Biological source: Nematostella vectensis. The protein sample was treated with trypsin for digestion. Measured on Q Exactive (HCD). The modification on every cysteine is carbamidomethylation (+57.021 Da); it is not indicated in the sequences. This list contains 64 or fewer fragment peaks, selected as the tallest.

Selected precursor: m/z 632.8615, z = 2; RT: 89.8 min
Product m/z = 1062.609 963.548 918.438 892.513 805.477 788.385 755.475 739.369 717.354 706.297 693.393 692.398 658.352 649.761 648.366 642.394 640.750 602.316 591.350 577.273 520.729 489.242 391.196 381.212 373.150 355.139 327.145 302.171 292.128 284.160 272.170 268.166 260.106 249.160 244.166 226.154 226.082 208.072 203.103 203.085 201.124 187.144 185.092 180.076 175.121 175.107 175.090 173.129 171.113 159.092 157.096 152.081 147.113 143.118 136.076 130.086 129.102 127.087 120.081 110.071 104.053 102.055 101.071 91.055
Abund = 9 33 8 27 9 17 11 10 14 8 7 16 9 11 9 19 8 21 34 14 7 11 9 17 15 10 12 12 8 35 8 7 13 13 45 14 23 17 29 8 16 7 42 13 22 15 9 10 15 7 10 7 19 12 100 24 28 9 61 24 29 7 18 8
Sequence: TTVASLTPISFK
Assignment confidence: firm
Precursor error: +0.8 ppm
Explained intensity: 37%
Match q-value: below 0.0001
From protein: PKD domain-containing protein (NEMVEDRAFT_v1g245806, A7SK47)
Residues the ladder does not order: P8-I9, S10-F11
Annotation:
y_1	147.113
y_3	381.212
y_5	591.350
y_6	692.398
y_7	805.477
y_8	892.513
y_9	963.548
y_10	1062.609
b_2	203.103
b_3	302.171
y_1-H2O	129.102
y_1-NH3	130.086
b_2-H2O	185.092
b_3-H2O	284.160
a_2	175.107
F immonium	120.081